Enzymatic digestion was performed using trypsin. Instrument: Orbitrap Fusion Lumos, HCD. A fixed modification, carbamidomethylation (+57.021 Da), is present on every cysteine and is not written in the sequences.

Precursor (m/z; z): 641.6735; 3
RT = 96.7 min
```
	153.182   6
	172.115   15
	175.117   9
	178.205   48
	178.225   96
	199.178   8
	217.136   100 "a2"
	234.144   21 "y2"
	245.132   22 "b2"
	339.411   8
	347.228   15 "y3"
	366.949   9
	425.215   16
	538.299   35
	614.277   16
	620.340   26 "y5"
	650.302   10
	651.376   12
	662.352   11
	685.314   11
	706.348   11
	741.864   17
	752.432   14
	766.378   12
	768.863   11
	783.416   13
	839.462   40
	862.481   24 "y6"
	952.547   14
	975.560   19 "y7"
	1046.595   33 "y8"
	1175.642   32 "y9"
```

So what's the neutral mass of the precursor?
Result 1921.999 Da; calc: (m/z − 1.00728) × 3.

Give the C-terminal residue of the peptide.
K = lysine.

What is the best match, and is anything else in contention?
MIIENFEALK[GG]SWLSK - near certain

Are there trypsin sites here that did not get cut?
None were missed.

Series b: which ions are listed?
b2.

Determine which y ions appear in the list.
y2, y3, y5, y6, y7, y8 and y9.